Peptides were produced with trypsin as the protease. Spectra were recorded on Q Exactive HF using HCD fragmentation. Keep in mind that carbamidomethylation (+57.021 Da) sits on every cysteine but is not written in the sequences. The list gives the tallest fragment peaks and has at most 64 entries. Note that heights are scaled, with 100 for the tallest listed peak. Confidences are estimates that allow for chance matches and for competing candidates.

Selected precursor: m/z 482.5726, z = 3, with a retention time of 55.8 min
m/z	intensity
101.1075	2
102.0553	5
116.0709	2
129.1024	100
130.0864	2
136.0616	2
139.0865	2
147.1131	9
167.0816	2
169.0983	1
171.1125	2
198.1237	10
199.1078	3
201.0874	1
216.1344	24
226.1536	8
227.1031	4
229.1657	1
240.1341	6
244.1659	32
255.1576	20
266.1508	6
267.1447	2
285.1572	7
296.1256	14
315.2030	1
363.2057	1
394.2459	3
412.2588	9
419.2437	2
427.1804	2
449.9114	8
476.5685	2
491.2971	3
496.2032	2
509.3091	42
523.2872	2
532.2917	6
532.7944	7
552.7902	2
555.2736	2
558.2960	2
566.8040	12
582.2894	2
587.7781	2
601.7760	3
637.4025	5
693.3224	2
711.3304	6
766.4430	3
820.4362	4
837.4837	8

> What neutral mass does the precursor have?
From (m/z − 1.00728) × 3 we get 1444.696 Da.

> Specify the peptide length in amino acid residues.
13 amino acid residues.

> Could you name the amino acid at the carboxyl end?
Lysine (K)

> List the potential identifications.
SKS(+79.97)PEAEKPPAPK
Confidence: very strong, 99%
Next best: none in contention

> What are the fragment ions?
101.1075: Imm-K; 102.0553: Imm-E; 129.1024: y1-H2O; 130.0864: y1-NH3; 147.1131: y1; 169.0983: int. PA; 198.1237: b2-H2O; 199.1078: b2-NH3; 201.0874: int. EA; 216.1344: b2; 226.1536: y2-H2O; 227.1031: int. PE; 244.1659: y2; 255.1576: y5²⁺; 266.1508: int. PPA; 285.1572: b3-H3PO4; 315.2030: y3; 363.2057: int. PPAP; 394.2459: y4-H2O; 412.2588: y4; 419.2437: y8²⁺; 427.1804: int. PEAE; 449.9114: prec-H3PO4³⁺; 476.5685: prec-H2O³⁺; 509.3091: y5; 523.2872: y10-H2O²⁺; 532.2917: y10²⁺; 532.7944: y10²⁺ isotope; 552.7902: b11-H3PO4²⁺; 555.2736: int. PEAEK; 566.8040: y11-H3PO4²⁺; 582.2894: b6-H3PO4; 601.7760: b11²⁺; 637.4025: y6; 711.3304: b7-H3PO4; 766.4430: y7; 837.4837: y8

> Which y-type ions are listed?
y1, y2, y3, y4, y5, y6, y7, y8 and y10.

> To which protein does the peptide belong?
Muscle M-line assembly protein unc-89 (unc-89, O01761), residues 1874 to 1886.